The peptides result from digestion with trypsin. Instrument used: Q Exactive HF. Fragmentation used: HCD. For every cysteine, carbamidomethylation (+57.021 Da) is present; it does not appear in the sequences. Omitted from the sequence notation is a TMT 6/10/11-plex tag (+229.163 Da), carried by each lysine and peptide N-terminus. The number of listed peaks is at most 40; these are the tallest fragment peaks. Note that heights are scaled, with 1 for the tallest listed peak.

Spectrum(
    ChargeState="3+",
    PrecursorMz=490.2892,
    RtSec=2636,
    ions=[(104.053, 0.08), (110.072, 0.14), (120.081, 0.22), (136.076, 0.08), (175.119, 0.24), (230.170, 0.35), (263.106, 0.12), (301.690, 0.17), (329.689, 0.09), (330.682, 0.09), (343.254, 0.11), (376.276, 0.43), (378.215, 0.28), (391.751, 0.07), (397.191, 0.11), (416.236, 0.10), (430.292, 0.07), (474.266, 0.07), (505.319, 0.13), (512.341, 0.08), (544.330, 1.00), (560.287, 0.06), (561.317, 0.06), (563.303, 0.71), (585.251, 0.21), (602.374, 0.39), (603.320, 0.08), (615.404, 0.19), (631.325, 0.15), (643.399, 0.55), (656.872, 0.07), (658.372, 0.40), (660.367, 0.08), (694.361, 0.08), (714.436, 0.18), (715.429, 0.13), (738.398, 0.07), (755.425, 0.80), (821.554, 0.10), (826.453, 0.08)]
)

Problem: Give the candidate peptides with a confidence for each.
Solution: LSNVAPPCILR (0.99)

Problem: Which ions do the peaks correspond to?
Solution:
m/z 175.12: y1
m/z 230.17: tag ion
m/z 329.69: y5^2+
m/z 343.25: b1
m/z 378.22: y6^2+
m/z 430.29: b2
m/z 544.33: b3
m/z 561.32: y4
m/z 615.40: a4
m/z 643.40: b4
m/z 658.37: y5
m/z 714.44: b5
m/z 738.40: y6-17
m/z 755.43: y6
m/z 826.45: y7

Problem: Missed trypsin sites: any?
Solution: No site was missed.

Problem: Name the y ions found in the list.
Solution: y1, y4, y5, y6 and y7.

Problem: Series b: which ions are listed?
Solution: b1, b2, b3, b4 and b5.

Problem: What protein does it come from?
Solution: Microtubule-associated protein RP/EB family member 3 (Mapre3, Q5XIT1), residues 175 to 185.